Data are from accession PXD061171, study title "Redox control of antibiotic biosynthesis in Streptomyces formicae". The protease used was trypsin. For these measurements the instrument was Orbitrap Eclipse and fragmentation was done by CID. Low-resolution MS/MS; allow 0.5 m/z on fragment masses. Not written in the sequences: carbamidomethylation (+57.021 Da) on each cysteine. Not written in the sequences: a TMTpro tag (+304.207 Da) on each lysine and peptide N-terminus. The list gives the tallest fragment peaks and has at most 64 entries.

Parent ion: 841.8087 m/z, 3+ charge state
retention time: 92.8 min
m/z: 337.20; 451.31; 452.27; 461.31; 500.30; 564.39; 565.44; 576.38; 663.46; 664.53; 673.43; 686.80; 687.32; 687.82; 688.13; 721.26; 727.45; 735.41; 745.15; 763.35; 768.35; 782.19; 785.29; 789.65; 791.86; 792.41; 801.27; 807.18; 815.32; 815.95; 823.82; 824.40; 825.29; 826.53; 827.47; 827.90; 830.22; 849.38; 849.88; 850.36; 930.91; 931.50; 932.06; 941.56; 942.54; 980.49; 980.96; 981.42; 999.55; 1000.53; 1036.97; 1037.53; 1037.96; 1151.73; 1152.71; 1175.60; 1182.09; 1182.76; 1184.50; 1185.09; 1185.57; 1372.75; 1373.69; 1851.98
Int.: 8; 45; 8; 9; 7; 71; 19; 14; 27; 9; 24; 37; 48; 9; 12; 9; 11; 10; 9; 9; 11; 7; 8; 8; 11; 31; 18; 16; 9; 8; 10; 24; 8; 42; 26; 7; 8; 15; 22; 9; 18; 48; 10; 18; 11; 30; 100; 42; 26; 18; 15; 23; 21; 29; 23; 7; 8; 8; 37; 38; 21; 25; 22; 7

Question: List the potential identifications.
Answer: RPDGTPAPFEPLDYVLK [0.99]

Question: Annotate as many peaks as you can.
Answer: 337.20 is b3^2+, 451.31 is y1, 452.27 is y1 isotope, 461.31 is b1, 500.30 is b7^2+, 564.39 is y2, 565.44 is y2 isotope, 576.38 is y7^2+, 663.46 is y3, 664.53 is y3 isotope, 673.43 is b3, 687.32 is b10^2+, 735.41 is b11^2+, 763.35 is y10^2+, 789.65 is y11-H2O^2+, 792.41 is b12^2+, 826.53 is y4, 827.47 is y4 isotope, 849.88 is b13^2+, 930.91 is b14^2+, 941.56 is y5, 942.54 is y5 isotope, 980.96 is b15^2+, 999.55 is b7, 1000.53 is b7 isotope, 1036.97 is b16^2+, 1151.73 is y7, 1152.71 is y7 isotope, 1372.75 is b10, 1373.69 is b10 isotope

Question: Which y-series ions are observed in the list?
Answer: y1, y2, y3, y4, y5, y7 and y10.

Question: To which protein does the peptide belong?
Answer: Xylose isomerase-like TIM barrel domain-containing protein (KY5_6940, A0A291QK58), residues 252 to 268.

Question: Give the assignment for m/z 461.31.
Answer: Peak at m/z 461.31, assigned b1: the first residue (R), charge 1+.